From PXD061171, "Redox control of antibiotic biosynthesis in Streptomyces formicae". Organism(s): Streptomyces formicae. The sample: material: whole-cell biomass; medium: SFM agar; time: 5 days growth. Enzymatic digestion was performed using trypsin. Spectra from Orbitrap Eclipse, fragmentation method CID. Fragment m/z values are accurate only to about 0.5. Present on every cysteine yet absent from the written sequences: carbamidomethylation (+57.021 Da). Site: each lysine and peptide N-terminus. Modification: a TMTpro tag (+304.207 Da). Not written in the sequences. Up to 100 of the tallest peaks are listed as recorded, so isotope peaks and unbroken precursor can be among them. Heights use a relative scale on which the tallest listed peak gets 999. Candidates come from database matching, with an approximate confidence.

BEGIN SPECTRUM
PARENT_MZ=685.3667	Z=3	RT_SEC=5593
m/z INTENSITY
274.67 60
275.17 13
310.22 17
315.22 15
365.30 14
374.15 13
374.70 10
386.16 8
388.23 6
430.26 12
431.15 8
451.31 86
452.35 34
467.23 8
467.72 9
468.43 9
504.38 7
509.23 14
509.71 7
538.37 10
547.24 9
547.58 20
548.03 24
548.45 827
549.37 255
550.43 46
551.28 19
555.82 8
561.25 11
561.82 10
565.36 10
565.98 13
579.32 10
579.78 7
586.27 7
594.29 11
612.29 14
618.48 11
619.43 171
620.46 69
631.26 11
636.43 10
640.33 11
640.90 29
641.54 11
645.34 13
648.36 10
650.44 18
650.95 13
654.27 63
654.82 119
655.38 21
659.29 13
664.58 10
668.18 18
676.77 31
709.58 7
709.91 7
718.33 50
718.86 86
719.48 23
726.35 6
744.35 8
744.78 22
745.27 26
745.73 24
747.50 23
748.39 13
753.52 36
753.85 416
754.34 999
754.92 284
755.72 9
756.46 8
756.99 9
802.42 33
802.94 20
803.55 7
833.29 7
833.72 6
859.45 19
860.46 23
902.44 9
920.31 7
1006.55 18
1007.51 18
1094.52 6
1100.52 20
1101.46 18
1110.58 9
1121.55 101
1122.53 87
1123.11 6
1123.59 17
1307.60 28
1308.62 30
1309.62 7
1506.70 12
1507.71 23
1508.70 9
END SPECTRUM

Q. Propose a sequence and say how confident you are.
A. YYLDFDWQAPK 99%

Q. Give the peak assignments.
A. 274.67 y2^2, 451.31 y1, 452.35 y1 iso1, 548.45 y2, 549.37 y2 iso1, 619.43 y3, 620.46 y3 iso1, 654.82 b7^2, 718.33 b8^2, 744.78 b9-H2O^2, 747.50 y4, 748.39 y4 iso1, 754.34 b9^2, 802.42 b10^2, 1121.55 b6, 1122.53 b6 iso1, 1307.60 b7

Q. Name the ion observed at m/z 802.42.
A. Peak at m/z 802.42, assigned b10^2: the first 10 residues (YYLDFDWQAP), charge 2+.

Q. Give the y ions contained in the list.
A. y1, y2, y3 and y4.

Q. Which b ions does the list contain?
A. b6, b7, b8, b9 and b10.